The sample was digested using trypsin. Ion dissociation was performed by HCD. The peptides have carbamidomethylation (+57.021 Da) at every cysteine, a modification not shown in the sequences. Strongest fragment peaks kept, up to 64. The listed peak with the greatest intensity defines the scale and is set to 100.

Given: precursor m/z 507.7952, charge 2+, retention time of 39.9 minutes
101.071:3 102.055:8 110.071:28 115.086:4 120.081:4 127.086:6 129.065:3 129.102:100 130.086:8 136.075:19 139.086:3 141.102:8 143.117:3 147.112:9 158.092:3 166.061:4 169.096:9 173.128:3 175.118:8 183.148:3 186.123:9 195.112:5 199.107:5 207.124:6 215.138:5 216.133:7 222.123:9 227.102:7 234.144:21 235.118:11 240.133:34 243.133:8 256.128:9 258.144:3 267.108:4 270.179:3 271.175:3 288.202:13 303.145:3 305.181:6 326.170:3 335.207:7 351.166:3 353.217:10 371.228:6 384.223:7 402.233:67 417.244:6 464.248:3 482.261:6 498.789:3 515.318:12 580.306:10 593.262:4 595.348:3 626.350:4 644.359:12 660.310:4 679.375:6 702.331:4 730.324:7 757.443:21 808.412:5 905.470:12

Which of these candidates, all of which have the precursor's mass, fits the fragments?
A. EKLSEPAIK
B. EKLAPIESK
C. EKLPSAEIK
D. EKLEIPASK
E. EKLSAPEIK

Result: D, EKLEIPASK.

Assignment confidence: 99%
Fragment ions: 147.112 y1; 234.144 y2; 305.181 y3; 402.233 y4; 515.318 y5; 644.359 y6; 757.443 y7; 258.144 b2; 371.228 b3; 129.102 y1-H2O; 130.086 y1-NH3; 216.133 y2-H2O; 384.223 y4-H2O; 626.350 y6-H2O; 240.133 b2-H2O; 353.217 b3-H2O; 482.261 b4-H2O; 595.348 b5-H2O; 102.055 a1; 498.789 prec-H2O^2; 256.128 PAS internal